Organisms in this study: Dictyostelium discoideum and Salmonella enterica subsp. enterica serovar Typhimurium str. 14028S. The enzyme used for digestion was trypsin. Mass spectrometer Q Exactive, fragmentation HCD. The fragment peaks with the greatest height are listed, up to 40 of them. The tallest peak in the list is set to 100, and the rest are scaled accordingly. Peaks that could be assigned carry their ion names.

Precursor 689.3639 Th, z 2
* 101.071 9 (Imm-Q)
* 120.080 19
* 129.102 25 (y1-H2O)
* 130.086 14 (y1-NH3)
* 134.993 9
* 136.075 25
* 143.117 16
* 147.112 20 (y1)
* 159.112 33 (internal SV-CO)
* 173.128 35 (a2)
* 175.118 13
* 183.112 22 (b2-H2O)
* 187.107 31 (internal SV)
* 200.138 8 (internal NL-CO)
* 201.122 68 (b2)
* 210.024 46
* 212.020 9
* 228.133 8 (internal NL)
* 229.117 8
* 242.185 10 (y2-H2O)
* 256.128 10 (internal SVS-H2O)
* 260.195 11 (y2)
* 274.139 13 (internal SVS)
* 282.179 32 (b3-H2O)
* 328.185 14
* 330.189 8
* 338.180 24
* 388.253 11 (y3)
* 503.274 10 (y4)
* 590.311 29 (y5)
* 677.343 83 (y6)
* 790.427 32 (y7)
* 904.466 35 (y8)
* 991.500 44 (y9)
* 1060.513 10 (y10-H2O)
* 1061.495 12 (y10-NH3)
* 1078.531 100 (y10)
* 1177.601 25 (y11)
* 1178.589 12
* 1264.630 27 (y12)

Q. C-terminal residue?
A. K, lysine.

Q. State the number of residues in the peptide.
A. The peptide has 13 residues.

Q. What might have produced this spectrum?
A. ISVSSNLSSDQIK, 0.99

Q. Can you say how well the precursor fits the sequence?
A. Referenced to the computed m/z of 689.3646, the error is -1.1 ppm.